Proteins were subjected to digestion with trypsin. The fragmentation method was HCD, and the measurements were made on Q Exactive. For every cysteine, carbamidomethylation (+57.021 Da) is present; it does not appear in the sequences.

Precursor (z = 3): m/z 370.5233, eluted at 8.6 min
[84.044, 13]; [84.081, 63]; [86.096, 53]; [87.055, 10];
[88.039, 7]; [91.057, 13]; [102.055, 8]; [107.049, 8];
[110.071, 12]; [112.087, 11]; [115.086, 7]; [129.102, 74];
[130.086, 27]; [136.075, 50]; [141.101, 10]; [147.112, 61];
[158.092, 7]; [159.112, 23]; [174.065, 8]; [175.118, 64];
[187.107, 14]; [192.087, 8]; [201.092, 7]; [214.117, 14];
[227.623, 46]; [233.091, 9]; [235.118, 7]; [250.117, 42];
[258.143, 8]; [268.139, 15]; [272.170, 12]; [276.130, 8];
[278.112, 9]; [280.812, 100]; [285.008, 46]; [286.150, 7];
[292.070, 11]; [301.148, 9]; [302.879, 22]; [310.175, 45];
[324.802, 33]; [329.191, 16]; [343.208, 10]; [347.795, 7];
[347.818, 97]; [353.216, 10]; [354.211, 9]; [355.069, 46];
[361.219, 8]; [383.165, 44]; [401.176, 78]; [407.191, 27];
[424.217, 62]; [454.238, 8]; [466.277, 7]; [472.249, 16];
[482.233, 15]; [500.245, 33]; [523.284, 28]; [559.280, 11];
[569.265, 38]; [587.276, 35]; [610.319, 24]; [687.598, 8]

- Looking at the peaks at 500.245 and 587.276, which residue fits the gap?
  Delta = 87.031; match: serine (S) (residue mass 87.032).

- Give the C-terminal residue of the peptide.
  Lysine, i.e. K.

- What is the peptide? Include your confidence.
  ERDVSVNYK, 99%

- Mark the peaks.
  * 84.044 = immonium E-H2O
* 84.081 = immonium K-NH3
* 87.055 = immonium N
* 88.039 = immonium D
* 102.055 = a1
* 112.087 = immonium R-NH3
* 129.102 = y1-H2O
* 130.086 = y1-NH3
* 136.075 = immonium Y
* 147.112 = y1
* 192.087 = b3-H2O++
* 201.092 = b3++
* 268.139 = b2-H2O
* 286.150 = b2
* 301.148 = SVN internal
* 310.175 = y2
* 383.165 = b3-H2O
* 401.176 = b3
* 407.191 = y3-NH3
* 424.217 = y3
* 472.249 = a4
* 482.233 = b8++
* 500.245 = b4
* 523.284 = y4
* 559.280 = a5
* 569.265 = b5-H2O
* 587.276 = b5
* 610.319 = y5

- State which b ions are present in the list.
  b2, b3, b4, b5 and b8.

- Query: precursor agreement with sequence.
  Theoretical m/z = 370.5244, thus error = -2.9 ppm.

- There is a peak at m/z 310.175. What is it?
  m/z 310.175 is identified as y2, representing the last 2 residues (YK), charge 1+.

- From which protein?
  Sulfide:quinone oxidoreductase, mitochondrial (Sqor, Q9R112), residues 252 to 260.